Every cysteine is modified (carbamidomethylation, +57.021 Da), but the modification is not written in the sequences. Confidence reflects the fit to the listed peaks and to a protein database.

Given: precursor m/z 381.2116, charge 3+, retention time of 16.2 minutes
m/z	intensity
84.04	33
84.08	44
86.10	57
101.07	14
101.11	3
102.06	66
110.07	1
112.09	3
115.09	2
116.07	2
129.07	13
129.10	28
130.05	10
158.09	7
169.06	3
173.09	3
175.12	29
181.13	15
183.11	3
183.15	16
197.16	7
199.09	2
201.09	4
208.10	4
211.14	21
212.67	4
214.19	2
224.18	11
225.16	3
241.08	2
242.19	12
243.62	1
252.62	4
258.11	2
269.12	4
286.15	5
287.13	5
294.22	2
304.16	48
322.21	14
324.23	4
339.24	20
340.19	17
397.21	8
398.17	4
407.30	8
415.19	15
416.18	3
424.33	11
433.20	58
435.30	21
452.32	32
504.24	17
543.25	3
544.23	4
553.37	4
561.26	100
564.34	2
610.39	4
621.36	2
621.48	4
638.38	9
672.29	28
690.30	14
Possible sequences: {"KLPLEGAEER": "confident"}
Elemental formula: C49H84N14O17; Calculated monoisotopic mass: 1140.6139 Da; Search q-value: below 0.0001; From protein: chitinase (SMACR_06074, A0A8S8ZG41); Residues: 424-433; Order not shown by the fragments: K1-L2
Labelled peaks: 561.26: y5, 102.06: imm(E), 433.20: y3, 86.10: imm(L/I), 304.16: y2, 84.08: imm(K-17), 84.04: imm(E-18), 452.32: b4, 175.12: y1, 672.29: y6-18, 211.14: internal-LP, 435.30: b4-17, 339.24: b3, 504.24: y4, 340.19: internal-PLE, 183.15: internal-LP-28, 415.19: y3-18, 322.21: b3-17, 101.07: internal-GA-28, 690.30: y6, 129.07: internal-GA, 242.19: b2, 224.18: b2-18, 424.33: a4, 638.38: b6, 397.21: internal-PLEG, 158.09: y1-17, 286.15: y2-18, 287.13: y2-17, 208.10: y3-18(2+), 610.39: a6, 201.09: internal-AE, 324.23: internal-LPL, 544.23: y5-17, 252.62: y4(2+), 173.09: internal-AE-28, 112.09: imm(R-17), 543.25: y5-18, 416.18: y3-17, 225.16: b2-17, 101.11: a1, 621.36: b6-17, 564.34: b5-17, 214.19: a2, 258.11: internal-EGA, 243.62: y4-18(2+)

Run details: organism=Sordaria macrospora. Conditions of this sample: strain: R19027 (wild type); genotype: wild type; genome: PRJNA391581; material: mycelium; time: 7 days; medium: BMM liquid medium; method: trypsin digestion, pH 8. The digestion used trypsin.